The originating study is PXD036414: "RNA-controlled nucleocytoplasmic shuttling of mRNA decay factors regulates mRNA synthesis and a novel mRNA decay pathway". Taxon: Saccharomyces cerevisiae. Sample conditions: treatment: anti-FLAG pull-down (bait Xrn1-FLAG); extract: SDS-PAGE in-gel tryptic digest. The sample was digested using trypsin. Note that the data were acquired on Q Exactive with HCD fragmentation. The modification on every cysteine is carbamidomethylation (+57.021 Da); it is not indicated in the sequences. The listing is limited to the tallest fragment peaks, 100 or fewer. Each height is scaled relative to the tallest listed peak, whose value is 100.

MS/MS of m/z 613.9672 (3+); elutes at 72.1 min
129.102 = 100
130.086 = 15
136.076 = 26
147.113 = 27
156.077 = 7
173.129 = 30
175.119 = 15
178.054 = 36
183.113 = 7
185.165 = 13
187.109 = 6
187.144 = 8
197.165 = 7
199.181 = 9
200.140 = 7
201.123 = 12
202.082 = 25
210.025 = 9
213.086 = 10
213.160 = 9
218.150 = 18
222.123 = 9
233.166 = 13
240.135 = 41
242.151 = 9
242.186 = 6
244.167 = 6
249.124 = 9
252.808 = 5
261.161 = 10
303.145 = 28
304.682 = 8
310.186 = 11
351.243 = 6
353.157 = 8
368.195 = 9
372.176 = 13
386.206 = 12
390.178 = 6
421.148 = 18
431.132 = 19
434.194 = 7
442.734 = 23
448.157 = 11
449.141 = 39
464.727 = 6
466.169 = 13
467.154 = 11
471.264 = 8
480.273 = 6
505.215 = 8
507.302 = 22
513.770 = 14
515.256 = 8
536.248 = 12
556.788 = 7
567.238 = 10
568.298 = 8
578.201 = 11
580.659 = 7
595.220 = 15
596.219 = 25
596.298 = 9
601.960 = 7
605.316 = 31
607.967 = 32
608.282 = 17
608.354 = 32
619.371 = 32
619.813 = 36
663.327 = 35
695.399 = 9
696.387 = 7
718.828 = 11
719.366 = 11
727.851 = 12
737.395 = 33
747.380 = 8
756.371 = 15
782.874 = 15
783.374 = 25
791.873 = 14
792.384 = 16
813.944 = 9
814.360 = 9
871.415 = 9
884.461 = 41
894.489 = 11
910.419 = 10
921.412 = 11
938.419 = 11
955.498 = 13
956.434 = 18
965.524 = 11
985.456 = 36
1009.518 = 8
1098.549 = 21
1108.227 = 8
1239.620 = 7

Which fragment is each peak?
147.113 is y1 +K; 507.302 is y4 +GFR; 608.354 is y5 +T; 304.682 is y5++; 737.395 is y6 +E; 884.461 is y7 +F; 442.734 is y7++; 955.498 is y8 +A; 513.770 is y9++ +A; 619.813 is y11++ +PD; 663.327 is y12++ +S; 727.851 is y13++ +E; 791.873 is y14++ +Q; 386.206 is b3 +EKQ; 515.256 is b4 +E; 814.360 is b7 +SPD; 956.434 is b9 +AA; 129.102 is y1-H2O; 130.086 is y1-NH3; 1009.518 is y9-NH3; 782.874 is y14-H2O++; 783.374 is y14-NH3++; 240.135 is b2-H2O; 368.195 is b3-H2O; 249.124 is b4-H2O++; 434.194 is b8-H2O++; 938.419 is b9-H2O; 607.967 is precursor-H2O+++; 608.282 is precursor-NH3+++

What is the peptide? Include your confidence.
- EKQESPDAAFETGFRK | very strong

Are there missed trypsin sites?
2, after K2 and R15.

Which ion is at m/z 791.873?
The signal at m/z 791.873 corresponds to y14++, namely the last 14 residues (QESPDAAFETGFRK), charge 2+.

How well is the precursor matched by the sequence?
Compared with the calculated m/z (613.9672), the error amounts to -0.1 ppm.

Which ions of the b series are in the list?
b3, b4, b7 and b9.